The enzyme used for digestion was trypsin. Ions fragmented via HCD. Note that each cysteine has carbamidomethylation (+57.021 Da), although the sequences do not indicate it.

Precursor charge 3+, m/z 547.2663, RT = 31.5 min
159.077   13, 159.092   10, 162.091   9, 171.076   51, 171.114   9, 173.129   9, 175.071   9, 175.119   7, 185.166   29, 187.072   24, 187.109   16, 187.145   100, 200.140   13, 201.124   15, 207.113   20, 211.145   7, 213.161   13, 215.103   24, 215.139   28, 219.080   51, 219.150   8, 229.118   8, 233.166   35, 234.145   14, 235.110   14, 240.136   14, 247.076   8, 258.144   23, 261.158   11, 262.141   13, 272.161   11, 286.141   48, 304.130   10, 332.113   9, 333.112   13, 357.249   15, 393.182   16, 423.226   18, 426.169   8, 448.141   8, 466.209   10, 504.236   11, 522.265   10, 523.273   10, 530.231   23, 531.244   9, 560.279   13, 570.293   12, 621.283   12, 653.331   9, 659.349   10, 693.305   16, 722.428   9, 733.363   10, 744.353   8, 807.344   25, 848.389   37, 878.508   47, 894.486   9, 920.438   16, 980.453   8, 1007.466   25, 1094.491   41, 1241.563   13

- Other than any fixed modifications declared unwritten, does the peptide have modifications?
  No, none.

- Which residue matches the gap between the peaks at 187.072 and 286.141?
  The spacing comes out at 99.069. That corresponds to valine (V), residue mass 99.068.

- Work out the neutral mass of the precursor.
  1638.777 Da, calculated as (m/z − 1.00728) × 3.

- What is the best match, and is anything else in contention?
  ADVLFSSLNYHMDK [0.99]

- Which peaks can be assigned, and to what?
  a2 (159.077), b2 (187.072), a3 (258.144), y2 (262.141), b3 (286.141), y3 (393.182), y8^2 (504.236), y10^2 (621.283), y5 (693.305), y6 (807.344), y7 (920.438), y8 (1007.466), y9 (1094.491), y10 (1241.563)

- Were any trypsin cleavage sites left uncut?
  No, none.